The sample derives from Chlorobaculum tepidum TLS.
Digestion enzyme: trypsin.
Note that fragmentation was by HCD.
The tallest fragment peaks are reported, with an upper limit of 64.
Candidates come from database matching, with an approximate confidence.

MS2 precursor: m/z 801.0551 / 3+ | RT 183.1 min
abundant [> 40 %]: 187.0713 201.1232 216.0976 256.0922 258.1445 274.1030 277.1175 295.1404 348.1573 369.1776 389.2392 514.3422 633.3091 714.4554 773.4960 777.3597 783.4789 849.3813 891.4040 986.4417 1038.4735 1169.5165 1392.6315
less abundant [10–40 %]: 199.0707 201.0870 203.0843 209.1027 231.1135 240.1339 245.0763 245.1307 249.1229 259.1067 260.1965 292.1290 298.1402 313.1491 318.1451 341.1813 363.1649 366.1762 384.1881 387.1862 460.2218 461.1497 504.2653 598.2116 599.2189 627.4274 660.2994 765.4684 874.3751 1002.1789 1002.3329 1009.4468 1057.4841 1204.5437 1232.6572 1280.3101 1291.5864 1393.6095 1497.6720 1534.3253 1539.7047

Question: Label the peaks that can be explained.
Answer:
ion	m/z
y2 +LK	260.1965
y3 +E	389.2392
y4 +D	504.2653
y5 +E	633.3091
y7 +GS	777.3597
y8 +N	891.4040
y9 +F	1038.4735
y10 +M	1169.5165
b2 +AD	187.0713
b3 +S	274.1030
b4 +I	387.1862
b12	1232.6572
y8-NH3	874.3751
b3-H2O	256.0922
b4-H2O	369.1776
internal-GFS	292.1290
internal-TNIM	460.2218
internal-SEDE	461.1497

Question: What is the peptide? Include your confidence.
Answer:
1) ADSILGFSITNIMFNGSEDELK [99%]